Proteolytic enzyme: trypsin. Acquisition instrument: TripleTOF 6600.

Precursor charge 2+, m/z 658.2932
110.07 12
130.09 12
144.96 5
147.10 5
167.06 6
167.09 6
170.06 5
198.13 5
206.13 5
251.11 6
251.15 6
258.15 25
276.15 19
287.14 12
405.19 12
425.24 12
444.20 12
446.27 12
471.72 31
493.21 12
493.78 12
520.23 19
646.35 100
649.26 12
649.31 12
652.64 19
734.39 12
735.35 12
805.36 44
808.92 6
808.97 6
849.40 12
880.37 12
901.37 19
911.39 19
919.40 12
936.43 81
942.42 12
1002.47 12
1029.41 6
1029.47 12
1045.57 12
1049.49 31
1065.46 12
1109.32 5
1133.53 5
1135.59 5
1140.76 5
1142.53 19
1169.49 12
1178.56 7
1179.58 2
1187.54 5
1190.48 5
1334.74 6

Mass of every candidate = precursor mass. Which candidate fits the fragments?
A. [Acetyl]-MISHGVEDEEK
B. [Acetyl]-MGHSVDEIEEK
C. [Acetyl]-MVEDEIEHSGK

[Acetyl]-MISHGVEDEEK, labeled A. Matched b and y ions stand at 11 for A, 4 for B and 2 for C.

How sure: confident, 99%
Labelled peaks:
  110.07 Imm-H
  130.09 y(1)-17
  258.15 y(2)-18
  276.15 y(2)
  287.14 b(2)
  471.72 y(8)^2
  520.23 y(4)
  649.26 y(5)
  649.31 b(6)-18
  805.36 y(7)
  911.39 b(8)
  942.42 y(8)
  1029.47 y(9)
  1142.53 y(10)
  1169.49 b(10)